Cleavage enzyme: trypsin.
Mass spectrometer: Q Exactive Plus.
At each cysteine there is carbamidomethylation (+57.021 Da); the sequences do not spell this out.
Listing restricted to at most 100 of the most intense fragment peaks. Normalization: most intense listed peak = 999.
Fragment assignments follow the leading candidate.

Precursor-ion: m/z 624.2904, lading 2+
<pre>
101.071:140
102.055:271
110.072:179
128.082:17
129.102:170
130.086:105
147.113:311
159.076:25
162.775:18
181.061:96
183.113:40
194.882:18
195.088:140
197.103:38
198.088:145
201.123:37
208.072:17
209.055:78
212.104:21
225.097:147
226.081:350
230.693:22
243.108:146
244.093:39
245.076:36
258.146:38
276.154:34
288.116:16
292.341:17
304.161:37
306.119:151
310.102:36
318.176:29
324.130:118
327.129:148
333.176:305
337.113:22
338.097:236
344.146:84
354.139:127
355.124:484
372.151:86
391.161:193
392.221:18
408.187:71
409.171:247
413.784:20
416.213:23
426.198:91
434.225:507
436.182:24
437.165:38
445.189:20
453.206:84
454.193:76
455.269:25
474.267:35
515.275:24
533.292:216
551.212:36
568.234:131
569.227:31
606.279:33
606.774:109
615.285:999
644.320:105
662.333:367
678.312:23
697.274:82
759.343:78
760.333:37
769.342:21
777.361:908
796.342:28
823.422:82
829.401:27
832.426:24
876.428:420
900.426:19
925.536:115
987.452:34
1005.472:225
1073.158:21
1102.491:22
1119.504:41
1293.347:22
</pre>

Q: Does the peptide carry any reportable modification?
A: No, none.

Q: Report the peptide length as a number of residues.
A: 11 residues.

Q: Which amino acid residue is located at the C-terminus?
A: Lysine, i.e. K.

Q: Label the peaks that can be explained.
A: 147.113 [y(1) +K], 276.154 [y(2) +E], 333.176 [y(3) +G], 434.225 [y(4) +T], 533.292 [y(5) +V], 662.333 [y(6) +E], 777.361 [y(7) +D], 876.428 [y(8) +V], 1005.472 [y(9) +E], 1119.504 [y(10) +N], 243.108 [b(2) +QN], 372.151 [b(3) +E], 129.102 [y(1)-H2O], 130.086 [y(1)-NH3], 258.146 [y(2)-H2O], 416.213 [y(4)-H2O], 644.320 [y(6)-H2O], 759.343 [y(7)-H2O], 760.333 [y(7)-NH3], 987.452 [y(9)-H2O], 1102.491 [y(10)-NH3], 225.097 [b(2)-H2O], 226.081 [b(2)-NH3], 354.139 [b(3)-H2O], 355.124 [b(3)-NH3], 453.206 [b(4)-H2O], 454.193 [b(4)-NH3], 568.234 [b(5)-H2O], 697.274 [b(6)-H2O], 796.342 [b(7)-H2O], 101.071 [a(1)], 615.285 [parent-H2O++], 159.076 [internal TG], 183.113 [internal VT-H2O], 201.123 [internal VT], 244.093 [internal NE], 245.076 [internal DE], 288.116 [internal TGE], 344.146 [internal EVD], 445.189 [internal DEVT], 102.055 [E immonium]

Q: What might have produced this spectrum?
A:
#1 QNEVDEVTGEK: 0.99
Probable co-eluting peptide: HGEPVAAIGVNGK, charge 2, m/z 624.84; its peaks: 195.088 [b(2)], 318.176 [y(3)], 324.130 [b(3)], 474.267 [y(5)], 832.426 [b(9)]